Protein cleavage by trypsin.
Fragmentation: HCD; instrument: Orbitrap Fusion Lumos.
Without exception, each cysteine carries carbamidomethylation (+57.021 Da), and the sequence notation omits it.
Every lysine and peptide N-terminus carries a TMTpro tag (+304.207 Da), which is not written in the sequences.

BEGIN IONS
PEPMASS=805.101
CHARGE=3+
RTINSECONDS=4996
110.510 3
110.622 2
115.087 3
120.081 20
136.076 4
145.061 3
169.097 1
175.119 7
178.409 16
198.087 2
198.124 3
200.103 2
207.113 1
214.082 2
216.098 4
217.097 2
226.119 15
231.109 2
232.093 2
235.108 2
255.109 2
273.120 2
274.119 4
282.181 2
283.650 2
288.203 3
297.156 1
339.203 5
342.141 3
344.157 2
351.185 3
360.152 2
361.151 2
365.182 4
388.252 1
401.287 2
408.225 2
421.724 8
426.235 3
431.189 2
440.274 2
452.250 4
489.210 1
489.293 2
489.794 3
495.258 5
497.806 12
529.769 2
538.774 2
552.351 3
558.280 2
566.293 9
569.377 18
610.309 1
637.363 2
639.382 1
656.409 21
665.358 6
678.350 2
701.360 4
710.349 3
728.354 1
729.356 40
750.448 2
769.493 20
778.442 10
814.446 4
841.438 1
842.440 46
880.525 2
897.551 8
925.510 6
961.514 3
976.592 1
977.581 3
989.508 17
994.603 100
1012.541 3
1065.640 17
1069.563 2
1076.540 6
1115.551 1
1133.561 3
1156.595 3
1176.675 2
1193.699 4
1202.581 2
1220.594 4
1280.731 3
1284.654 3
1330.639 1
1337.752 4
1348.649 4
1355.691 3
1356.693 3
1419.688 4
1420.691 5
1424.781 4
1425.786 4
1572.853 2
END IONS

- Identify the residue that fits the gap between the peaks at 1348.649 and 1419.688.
  The difference is 71.039, which corresponds to alanine (A), residue mass 71.037.

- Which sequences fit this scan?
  {"M[Oxidation]GGYLFSGSQAPQLSPALLR": "high"}

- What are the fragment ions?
  175.119 = y1, 288.203 = y2, 401.287 = y3, 569.377 = y5, 656.409 = y6, 769.493 = y7, 897.551 = y8, 994.603 = y9, 497.806 = y9 2+, 1065.640 = y10, 1193.699 = y11, 1280.731 = y12, 1337.752 = y13, 1424.781 = y14, 452.250 = b1, 566.293 = b3, 729.356 = b4, 842.440 = b5, 989.508 = b6, 1076.540 = b7, 1133.561 = b8, 1220.594 = b9, 1348.649 = b10, 1419.688 = b11, 552.351 = y5-NH3, 639.382 = y6-NH3, 880.525 = y8-NH3, 440.274 = y8-H2O 2+, 976.592 = y9-H2O, 977.581 = y9-NH3, 489.293 = y9-NH3 2+, 1176.675 = y11-NH3, 665.358 = b4-CH4SO, 778.442 = b5-CH4SO, 925.510 = b6-CH4SO, 1012.541 = b7-CH4SO, 1069.563 = b8-CH4SO, 1115.551 = b8-H2O, 1156.595 = b9-CH4SO, 1202.581 = b9-H2O, 1284.654 = b10-CH4SO, 1330.639 = b10-H2O, 1355.691 = b11-CH4SO, 701.360 = a4, 814.446 = a5, 961.514 = a6, 145.061 = int. SG, 169.097 = int. AP, 198.087 = int. SQ-H2O, 198.124 = int. PQ-CO, 200.103 = int. QA, 207.113 = int. FS-CO, 214.082 = int. SGS-H2O, 216.098 = int. SQ, 217.097 = int. FS-H2O, 226.119 = int. PQ, 232.093 = int. SGS, 235.108 = int. FS, 255.109 = int. GSQ-H2O, 273.120 = int. GSQ, 282.181 = int. PAL, 297.156 = int. QAP, 339.203 = int. PQL, 344.157 = int. GSQA, 360.152 = int. SGSQ, 426.235 = int. PQLS, 120.081 = imm. F, 136.076 = imm. Y, 1356.693 = b11-CH4SO isotope, 1420.691 = b11 isotope, 1425.786 = y14 isotope

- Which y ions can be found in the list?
  y1, y2, y3, y5, y6, y7, y8, y9, y10, y11, y12, y13 and y14.

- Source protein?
  F-box/LRR-repeat protein 12 (FBXL12, Q9NXK8), residues 76 to 95.